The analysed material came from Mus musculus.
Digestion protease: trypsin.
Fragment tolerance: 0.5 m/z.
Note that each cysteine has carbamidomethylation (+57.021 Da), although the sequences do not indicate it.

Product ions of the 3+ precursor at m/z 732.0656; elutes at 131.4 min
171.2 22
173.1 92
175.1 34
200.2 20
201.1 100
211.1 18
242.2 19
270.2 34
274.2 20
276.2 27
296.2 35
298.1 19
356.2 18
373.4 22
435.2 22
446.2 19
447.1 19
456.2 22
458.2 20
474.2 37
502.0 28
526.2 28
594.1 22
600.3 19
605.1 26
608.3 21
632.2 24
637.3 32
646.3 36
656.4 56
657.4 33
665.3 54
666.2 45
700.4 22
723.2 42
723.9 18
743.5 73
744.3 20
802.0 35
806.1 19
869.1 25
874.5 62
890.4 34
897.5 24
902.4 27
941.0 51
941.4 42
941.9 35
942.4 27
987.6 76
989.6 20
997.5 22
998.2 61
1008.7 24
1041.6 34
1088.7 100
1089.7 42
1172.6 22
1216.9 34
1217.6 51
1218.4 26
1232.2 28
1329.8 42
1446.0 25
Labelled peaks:
- y1, 175.1
- y2, 276.2
- y4, 446.2
- y6, 656.4
- y7, 743.5
- y8, 890.4
- y15(2+), 869.1
- y16(2+), 897.5
- y17(2+), 941.0
- y18(2+), 997.5
- b2, 201.1
- b5, 458.2
- b3-H2O, 296.2
- a2, 173.1
What it could be:
  LSISGNYNLKTLM(+15.99)SPLGITR	90%
  LSISGEYNLKTLMSPLGITR as its M+1 isotope	5%
The evidence is split between these peptides.
PTMs: oxidation on M13; Monoisotopic mass: 2193.1827 Da; Precursor error: -3.5 ppm; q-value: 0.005; Measured neutral mass: 2193.175 Da